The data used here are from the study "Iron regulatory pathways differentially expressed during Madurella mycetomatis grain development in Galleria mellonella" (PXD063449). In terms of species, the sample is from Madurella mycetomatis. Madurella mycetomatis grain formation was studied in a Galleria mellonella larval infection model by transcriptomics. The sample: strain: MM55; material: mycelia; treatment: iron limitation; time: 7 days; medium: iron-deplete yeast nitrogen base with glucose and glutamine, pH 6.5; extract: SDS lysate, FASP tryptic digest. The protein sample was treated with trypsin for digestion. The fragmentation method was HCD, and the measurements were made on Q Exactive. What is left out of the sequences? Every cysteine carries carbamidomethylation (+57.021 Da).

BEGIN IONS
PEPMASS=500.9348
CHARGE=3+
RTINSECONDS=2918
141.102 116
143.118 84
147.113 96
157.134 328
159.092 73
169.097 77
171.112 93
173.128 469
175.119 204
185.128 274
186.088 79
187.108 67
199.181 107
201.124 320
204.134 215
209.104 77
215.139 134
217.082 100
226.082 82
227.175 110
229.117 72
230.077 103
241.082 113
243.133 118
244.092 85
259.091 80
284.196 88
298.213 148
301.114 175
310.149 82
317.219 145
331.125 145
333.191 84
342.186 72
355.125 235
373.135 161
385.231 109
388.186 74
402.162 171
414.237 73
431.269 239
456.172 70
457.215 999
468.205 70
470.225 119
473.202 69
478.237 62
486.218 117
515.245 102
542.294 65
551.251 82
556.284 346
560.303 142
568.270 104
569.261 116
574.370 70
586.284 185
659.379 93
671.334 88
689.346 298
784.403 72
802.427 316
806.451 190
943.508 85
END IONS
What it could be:
- ALTDNAIIEENLGK | 99%
Modified residues: none | Chemical formula: C64H109N17O24 | Calculated monoisotopic mass: 1499.7831 Da | Mass error: -0.4 ppm | Matched intensity: 39% | Neutral mass: 1499.783 Da | Specificity: one end was not made by the enzyme
Annotation: [(147.113, "y1"), (157.134, "a2"), (185.128, "b2"), (187.108, "y2-NH3"), (204.134, "y2"), (298.213, "AII internal"), (301.114, "DNA internal"), (317.219, "y3"), (331.125, "TDN internal"), (355.125, "EEN-H2O internal"), (373.135, "EEN internal"), (402.162, "TDNA internal"), (414.237, "y4-NH3"), (486.218, "IEEN internal"), (515.245, "b5"), (542.294, "y5-H2O"), (560.303, "y5"), (568.270, "b6-H2O"), (569.261, "b6-NH3"), (586.284, "b6"), (671.334, "y6-H2O"), (689.346, "y6"), (802.427, "y7")]